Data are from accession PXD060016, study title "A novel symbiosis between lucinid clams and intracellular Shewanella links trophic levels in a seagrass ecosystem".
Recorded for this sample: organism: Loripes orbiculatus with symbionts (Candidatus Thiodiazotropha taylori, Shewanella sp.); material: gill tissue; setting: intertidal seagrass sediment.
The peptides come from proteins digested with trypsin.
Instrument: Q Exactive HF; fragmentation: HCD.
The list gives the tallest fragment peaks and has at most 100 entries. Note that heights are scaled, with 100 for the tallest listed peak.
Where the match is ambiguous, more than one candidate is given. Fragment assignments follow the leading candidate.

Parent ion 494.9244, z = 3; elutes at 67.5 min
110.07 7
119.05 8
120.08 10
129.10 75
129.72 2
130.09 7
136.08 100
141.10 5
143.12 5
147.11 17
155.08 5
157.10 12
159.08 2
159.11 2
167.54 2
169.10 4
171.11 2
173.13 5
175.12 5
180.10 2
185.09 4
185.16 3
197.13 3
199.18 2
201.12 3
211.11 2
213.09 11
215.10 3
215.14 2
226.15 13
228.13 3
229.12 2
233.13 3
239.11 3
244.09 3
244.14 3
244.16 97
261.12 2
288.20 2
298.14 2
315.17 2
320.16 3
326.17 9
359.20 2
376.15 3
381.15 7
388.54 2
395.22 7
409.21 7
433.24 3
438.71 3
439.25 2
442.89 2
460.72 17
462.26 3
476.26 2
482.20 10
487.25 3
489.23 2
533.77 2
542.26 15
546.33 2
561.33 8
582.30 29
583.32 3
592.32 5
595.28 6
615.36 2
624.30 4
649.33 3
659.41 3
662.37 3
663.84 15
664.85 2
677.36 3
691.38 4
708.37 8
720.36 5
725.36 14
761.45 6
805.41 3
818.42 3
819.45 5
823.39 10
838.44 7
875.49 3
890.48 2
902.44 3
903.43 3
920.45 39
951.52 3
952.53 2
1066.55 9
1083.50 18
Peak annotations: immonium H = 110.07 | a2 = 129.10 | y1-NH3 = 130.09 | immonium Y = 136.08 | y1 = 147.11 | b2 = 157.10 | y3^2 = 180.10 | int(PD-CO) = 185.09 | int(LT-H2O) = 197.13 | int(DL-CO) = 201.12 | int(PD) = 213.09 | int(LT) = 215.14 | y2-H2O = 226.15 | int(DL) = 229.12 | int(YP-CO) = 233.13 | int(TH) = 239.11 | int(QD) = 244.09 | y2 = 244.16 | int(YP) = 261.12 | b3 = 320.16 | int(PDL) = 326.17 | y3 = 359.20 | int(YPD) = 376.15 | int(HQD) = 381.15 | int(PDLL) = 439.25 | y11^3 = 442.89 | y8^2 = 476.26 | int(THQD) = 482.20 | y4 = 487.25 | y9^2 = 533.77 | y10^2 = 582.30 | y5 = 624.30 | y11^2 = 663.84 | int(PDLLTH) = 677.36 | y6 = 725.36 | y7 = 838.44 | y8 = 951.52 | y9 = 1066.55
Potential peptides: {"GVYPDLLTHQDPK": "firm, 99%"}
Modified residues: none | Molecular formula: C67H103N17O21 | Monoisotopic mass: 1481.7514 Da | Error: -0.0 ppm | Explained intensity: 63% | Backbone bonds with an ion: 11 of 12 | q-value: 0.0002 | Protein match: Hemerythrin domain-containing protein (JAZ07_08695, A0A9E4KCJ3) | Location: 48-60 | Observed mass: 1481.751 Da